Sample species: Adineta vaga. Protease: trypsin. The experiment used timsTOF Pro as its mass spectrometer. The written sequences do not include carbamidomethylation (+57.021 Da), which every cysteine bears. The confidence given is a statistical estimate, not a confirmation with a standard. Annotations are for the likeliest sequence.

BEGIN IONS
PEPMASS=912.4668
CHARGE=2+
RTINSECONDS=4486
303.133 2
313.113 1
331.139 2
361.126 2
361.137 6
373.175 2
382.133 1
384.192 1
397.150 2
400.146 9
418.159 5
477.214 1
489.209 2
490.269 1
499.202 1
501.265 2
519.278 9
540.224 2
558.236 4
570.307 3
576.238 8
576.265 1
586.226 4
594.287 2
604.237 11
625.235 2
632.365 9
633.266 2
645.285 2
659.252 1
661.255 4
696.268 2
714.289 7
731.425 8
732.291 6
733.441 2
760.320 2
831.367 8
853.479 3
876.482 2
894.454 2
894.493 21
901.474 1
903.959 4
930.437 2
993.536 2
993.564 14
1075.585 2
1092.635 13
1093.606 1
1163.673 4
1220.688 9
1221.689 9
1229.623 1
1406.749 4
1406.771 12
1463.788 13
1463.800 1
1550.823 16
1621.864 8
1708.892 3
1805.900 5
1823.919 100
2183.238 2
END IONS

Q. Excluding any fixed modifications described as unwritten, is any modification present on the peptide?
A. No, there is none to report.

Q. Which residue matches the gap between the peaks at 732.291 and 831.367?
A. A gap of 99.076 fits valine (V), residue mass 99.068.

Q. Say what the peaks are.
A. 1823.919 (precursor); 894.493 (y7); 1550.823 (y14); 993.564 (y8); 1463.788 (y13); 1092.635 (y9); 1406.771 (y12); 604.237 (b6); 519.278 (y4); 400.146 (b5-H2O); 632.365 (y5); 1221.689 (y11 isotope); 1220.688 (y11); 1621.864 (y15); 731.425 (y6); 831.367 (b9); 714.289 (b8-H2O); 361.137 (b4); 732.291 (b8); 418.159 (b5); 586.226 (b6-H2O); 903.959 (precursor-NH3++); 1163.673 (y10); 661.255 (b7); 1708.892 (y16); 930.437 (b10); 331.139 (int(SGW)); 876.482 (y7-H2O); 633.266 (a7); 501.265 (y4-H2O); 373.175 (int(EKD))

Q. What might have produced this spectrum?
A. DSASGWGAVVYVIEKDK
ID confidence: 99%

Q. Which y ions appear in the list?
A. y4, y5, y6, y7, y8, y9, y10, y11, y12, y13, y14, y15 and y16.

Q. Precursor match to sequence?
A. The theoretical m/z is 912.4623, which gives an error of +4.9 ppm.

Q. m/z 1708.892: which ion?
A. The m/z 1708.892 peak is y16, meaning the last 16 residues (SASGWGAVVYVIEKDK), charge 1+.